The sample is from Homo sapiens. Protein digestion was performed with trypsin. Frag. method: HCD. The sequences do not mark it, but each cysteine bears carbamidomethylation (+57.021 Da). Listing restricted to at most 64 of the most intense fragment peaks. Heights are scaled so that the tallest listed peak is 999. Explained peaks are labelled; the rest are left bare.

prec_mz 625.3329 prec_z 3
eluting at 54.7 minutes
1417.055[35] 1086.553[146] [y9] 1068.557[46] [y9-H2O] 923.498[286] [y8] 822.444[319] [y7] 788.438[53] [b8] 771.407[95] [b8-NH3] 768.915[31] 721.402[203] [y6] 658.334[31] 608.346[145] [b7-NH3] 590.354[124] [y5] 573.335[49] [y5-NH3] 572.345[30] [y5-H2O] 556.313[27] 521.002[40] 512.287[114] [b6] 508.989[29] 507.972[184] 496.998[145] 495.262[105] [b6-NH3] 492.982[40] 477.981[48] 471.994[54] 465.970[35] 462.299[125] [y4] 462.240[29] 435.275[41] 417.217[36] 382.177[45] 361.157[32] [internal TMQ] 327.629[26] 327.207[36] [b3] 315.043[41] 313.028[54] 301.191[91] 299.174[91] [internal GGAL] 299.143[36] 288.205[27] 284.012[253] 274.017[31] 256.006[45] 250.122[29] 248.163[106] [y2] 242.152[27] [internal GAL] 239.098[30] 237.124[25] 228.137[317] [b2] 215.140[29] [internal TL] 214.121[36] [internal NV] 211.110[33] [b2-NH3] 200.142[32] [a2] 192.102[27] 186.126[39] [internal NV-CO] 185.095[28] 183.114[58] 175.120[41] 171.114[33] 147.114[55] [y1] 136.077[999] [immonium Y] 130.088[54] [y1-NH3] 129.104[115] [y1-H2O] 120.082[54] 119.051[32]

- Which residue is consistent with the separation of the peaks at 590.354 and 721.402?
  A difference of 131.048 is observed; it matches methionine (M), residue mass 131.040.

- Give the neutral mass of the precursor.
  Using (m/z − 1.00728) × 3, the mass is 1872.977 Da.

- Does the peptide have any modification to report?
  None to report.

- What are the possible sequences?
  LNVGGALYYTTMQTLTK (prob. 0.99)

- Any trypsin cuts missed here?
  It has none.

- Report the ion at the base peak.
  That peak, m/z 136.077, is immonium Y: the immonium ion of tyrosine.

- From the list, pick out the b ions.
  b2, b3, b6 and b8.